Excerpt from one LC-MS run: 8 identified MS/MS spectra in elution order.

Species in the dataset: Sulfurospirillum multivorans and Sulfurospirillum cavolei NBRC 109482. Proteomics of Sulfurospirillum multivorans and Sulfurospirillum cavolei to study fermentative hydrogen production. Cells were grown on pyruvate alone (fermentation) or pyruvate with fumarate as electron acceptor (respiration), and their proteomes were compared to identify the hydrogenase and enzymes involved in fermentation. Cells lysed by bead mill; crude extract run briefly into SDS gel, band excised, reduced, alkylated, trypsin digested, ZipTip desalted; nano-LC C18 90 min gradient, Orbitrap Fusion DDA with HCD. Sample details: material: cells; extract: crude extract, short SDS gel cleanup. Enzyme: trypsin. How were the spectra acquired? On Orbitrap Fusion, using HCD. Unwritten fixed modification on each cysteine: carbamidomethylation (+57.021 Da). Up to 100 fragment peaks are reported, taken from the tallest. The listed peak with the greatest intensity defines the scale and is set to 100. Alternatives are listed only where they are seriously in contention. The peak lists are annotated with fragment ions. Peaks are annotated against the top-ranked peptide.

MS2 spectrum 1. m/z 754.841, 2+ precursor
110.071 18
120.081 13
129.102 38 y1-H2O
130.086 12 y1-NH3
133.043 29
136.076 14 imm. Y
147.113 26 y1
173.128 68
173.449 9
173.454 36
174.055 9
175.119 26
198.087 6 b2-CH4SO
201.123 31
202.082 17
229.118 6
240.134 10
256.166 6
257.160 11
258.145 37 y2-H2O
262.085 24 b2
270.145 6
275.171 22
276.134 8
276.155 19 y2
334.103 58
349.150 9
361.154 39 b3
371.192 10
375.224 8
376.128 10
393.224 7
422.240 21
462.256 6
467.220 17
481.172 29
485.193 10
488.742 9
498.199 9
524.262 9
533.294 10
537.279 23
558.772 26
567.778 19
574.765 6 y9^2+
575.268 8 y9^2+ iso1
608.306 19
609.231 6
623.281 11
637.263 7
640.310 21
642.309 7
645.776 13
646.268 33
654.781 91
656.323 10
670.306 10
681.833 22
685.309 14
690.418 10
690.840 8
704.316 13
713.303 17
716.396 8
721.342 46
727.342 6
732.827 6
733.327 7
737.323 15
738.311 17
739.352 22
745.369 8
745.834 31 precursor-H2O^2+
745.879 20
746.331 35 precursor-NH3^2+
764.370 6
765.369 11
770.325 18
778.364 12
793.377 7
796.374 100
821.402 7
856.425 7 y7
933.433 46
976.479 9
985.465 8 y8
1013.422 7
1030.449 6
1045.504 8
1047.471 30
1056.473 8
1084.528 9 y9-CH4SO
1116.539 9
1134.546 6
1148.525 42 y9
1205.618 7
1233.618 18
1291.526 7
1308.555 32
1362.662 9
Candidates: {"M(+15.99)NVYEYAM(+15.99)KAEK": "99%"}
Likely also present: HRVHSVMEASVEK [z=2] - y3 at 375.224, y4 at 462.256, y5 at 533.294, b6 at 716.396, y7 at 793.377, b8 at 976.479, y10 at 1116.539, b10 at 1134.546, b11 at 1233.618, b12 at 1362.662

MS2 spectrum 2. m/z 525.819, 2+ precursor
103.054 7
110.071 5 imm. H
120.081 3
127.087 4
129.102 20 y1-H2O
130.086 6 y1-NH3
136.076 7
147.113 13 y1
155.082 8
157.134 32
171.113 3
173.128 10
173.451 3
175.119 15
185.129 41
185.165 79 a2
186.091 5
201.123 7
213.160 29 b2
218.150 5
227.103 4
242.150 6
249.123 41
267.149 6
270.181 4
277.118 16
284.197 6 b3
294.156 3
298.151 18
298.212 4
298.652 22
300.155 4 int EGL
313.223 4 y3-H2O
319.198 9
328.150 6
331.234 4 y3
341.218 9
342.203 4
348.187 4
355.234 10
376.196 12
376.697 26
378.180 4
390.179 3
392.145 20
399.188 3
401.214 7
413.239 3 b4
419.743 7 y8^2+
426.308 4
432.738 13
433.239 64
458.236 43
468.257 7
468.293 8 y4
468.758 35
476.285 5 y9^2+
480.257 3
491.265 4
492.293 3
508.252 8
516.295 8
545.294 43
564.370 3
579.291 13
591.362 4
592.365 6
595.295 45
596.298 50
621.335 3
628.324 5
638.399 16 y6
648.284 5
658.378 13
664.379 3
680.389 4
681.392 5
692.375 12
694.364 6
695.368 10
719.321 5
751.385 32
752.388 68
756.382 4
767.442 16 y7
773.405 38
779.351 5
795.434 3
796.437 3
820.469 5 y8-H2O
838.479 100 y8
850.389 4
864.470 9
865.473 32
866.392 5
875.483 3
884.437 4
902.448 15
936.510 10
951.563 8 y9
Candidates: {"VIAEGLHALK": "98%"}

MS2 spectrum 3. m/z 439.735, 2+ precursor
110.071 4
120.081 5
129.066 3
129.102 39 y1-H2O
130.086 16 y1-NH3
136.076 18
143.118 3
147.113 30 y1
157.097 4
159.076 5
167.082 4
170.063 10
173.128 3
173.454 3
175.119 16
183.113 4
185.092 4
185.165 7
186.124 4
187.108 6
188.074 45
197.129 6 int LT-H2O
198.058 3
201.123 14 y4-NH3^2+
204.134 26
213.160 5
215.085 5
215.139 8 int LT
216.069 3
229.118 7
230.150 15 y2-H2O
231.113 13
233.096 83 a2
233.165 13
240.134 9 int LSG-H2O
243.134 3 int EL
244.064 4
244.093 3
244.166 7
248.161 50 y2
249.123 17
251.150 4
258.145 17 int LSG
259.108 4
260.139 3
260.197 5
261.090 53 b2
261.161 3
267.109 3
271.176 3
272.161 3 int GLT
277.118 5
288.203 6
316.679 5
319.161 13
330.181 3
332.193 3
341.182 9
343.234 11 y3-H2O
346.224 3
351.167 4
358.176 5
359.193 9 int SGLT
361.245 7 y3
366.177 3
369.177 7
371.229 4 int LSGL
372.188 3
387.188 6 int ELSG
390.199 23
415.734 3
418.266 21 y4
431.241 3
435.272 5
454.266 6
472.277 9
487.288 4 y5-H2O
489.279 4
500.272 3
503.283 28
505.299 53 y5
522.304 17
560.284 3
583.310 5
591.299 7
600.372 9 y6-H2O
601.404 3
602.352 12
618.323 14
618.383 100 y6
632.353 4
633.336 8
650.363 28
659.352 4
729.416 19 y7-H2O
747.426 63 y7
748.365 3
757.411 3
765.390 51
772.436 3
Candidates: {"MELSGLTK": "99%"}

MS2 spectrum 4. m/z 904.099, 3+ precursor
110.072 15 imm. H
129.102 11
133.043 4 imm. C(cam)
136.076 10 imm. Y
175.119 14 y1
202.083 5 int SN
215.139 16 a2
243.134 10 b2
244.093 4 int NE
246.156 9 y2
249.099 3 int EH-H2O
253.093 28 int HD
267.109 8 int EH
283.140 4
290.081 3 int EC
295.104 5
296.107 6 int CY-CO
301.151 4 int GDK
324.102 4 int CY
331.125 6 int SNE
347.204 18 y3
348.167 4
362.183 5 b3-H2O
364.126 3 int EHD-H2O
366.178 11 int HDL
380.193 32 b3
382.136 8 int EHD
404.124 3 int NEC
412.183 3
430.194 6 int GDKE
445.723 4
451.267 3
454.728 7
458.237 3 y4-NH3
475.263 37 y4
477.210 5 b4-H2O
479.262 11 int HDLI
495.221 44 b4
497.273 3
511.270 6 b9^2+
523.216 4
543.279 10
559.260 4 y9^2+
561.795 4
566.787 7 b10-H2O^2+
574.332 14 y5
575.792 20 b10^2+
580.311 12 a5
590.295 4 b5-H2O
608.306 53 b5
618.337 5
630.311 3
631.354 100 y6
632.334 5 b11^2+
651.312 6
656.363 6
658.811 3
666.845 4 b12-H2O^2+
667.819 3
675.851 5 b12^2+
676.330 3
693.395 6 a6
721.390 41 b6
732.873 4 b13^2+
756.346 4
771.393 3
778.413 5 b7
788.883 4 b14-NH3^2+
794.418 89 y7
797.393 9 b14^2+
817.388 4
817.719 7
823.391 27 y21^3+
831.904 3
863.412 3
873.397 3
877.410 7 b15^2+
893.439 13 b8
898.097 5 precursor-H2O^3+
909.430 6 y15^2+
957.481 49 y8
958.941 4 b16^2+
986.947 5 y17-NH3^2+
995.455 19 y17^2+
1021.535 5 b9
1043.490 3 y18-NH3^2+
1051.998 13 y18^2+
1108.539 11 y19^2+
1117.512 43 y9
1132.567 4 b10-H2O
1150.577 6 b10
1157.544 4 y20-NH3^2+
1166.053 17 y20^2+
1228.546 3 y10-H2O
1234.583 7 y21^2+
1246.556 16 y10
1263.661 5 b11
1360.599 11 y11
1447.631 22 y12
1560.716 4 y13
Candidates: {"IEHDLIGDKEISNECYYGVQTAR": "99%"}

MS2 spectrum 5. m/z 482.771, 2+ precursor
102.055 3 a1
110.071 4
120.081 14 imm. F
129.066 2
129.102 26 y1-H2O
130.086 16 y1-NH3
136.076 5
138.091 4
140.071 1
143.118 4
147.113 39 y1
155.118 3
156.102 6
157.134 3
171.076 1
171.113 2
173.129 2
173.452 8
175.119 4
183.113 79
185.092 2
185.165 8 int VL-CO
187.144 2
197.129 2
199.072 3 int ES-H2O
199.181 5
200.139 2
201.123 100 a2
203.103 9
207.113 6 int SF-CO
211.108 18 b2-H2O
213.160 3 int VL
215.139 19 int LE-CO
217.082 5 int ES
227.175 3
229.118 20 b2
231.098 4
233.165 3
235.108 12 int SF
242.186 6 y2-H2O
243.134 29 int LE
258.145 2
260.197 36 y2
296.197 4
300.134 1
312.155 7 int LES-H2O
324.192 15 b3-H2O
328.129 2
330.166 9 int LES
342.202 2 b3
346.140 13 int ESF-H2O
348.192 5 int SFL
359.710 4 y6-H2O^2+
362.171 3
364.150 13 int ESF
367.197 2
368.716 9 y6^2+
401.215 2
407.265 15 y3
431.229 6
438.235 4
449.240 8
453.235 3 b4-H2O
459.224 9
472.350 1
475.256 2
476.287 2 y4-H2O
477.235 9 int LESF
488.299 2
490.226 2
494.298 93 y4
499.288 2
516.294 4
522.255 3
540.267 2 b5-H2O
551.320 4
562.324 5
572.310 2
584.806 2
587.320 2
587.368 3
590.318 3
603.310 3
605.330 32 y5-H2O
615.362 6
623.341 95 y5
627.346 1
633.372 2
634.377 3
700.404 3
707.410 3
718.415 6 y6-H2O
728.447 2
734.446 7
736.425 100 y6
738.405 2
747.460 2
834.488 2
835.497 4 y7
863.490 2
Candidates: {"EVLESFLK": "99%"}

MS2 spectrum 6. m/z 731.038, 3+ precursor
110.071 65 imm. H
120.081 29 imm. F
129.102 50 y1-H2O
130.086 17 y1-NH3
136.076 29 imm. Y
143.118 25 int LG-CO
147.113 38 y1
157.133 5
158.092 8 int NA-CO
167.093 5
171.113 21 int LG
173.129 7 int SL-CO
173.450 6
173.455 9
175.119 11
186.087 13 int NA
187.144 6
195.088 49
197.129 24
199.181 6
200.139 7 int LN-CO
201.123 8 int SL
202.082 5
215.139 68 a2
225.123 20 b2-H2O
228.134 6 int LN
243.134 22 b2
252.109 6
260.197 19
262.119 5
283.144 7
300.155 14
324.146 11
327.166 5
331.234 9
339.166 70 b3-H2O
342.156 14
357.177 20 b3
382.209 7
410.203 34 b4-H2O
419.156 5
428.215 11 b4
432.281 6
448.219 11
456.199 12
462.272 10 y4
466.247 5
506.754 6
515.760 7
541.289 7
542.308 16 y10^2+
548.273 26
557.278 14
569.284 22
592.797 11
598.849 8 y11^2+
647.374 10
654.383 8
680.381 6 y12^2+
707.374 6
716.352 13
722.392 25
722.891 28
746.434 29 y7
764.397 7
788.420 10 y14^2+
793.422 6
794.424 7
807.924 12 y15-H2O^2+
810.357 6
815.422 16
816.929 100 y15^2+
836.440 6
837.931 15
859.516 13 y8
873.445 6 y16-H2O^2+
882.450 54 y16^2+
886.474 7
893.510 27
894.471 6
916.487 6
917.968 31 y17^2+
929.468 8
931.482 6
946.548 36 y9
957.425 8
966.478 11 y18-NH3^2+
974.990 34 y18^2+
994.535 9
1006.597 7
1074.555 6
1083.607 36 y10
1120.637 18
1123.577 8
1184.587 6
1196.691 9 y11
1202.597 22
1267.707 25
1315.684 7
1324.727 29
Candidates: {"ELNAMGESYIHSLGARPAFK": "99%"}
Likely also present: HGFNIFVNTTAIK [z=2] - b2 at 195.088, y2 at 260.197, y3 at 331.234, b3 at 342.156, y4 at 432.281, b4 at 456.199, b5 at 569.284, y6 at 647.374, b6 at 716.352, b7 at 815.422, y8 at 893.510, b8 at 929.468, y9 at 1006.597, y10 at 1120.637, b11 at 1202.597, y11 at 1267.707, b12 at 1315.684, y12 at 1324.727

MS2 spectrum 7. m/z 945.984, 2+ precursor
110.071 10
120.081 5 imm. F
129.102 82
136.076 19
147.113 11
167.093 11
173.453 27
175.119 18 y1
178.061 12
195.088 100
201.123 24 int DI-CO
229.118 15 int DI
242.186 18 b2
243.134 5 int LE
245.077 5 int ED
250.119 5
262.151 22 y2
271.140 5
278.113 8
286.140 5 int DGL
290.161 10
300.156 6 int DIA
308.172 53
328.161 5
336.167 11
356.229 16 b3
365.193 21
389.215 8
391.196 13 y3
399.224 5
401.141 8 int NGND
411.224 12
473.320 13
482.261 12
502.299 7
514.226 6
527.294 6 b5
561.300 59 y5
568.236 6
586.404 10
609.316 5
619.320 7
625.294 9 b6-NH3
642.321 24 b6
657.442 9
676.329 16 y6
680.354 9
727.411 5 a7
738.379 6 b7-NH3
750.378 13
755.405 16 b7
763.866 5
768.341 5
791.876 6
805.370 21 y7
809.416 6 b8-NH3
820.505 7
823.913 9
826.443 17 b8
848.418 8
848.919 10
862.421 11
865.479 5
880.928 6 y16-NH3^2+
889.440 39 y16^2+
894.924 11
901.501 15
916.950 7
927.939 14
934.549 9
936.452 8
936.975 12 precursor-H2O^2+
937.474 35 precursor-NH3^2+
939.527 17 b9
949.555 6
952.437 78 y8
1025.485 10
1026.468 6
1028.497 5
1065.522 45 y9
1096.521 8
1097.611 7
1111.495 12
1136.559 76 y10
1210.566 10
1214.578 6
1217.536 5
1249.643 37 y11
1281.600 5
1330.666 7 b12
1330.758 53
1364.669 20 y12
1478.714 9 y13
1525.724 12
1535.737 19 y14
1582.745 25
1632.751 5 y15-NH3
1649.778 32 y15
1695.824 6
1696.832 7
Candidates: {"IKNGNDIAIFEDGLESR": "99%"}
Likely also present: GHLGPFANAYWGHATYK [z=2] - y1 at 147.113, b2 at 195.088, b3 at 308.172, b4 at 365.193, y3 at 411.224, y4 at 482.261, b6 at 609.316, y5 at 619.320, b7 at 680.354, y7 at 862.421, y8 at 1025.485, b10 at 1028.497, y9 at 1096.521, y10 at 1210.566, b11 at 1214.578, y11 at 1281.600, y13 at 1525.724, y14 at 1582.745, y15 at 1695.824

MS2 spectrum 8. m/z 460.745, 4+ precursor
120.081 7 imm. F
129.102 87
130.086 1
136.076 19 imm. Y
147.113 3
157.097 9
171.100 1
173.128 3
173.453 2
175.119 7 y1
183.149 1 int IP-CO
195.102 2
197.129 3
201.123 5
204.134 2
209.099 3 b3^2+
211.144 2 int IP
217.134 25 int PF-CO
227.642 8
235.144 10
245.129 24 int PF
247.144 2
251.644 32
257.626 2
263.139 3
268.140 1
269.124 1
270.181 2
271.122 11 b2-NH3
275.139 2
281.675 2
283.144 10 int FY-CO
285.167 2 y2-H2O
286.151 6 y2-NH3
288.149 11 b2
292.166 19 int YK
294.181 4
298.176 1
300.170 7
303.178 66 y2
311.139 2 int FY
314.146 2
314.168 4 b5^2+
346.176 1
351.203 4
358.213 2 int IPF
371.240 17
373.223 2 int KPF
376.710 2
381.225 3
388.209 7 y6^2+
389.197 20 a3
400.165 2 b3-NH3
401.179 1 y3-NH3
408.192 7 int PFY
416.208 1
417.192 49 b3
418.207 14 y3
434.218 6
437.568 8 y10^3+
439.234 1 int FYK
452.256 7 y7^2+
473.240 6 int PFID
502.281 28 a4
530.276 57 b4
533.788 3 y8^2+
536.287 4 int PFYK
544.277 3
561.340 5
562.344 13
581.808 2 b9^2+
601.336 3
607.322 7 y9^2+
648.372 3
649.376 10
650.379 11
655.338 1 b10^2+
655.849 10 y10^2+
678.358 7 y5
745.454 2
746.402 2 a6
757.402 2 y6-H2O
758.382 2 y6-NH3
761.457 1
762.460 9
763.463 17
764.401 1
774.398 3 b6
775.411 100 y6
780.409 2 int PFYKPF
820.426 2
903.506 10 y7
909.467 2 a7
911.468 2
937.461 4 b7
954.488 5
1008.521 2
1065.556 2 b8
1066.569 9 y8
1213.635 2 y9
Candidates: {"MREIPFYKPFIDQR": "99%"}
Likely also present: GVLSPLFGK [z=2] - y1 at 147.113, b2 at 157.097, y2 at 204.134, b3 at 270.181, y3 at 351.203, y5 at 561.340, y6 at 648.372, y7 at 761.457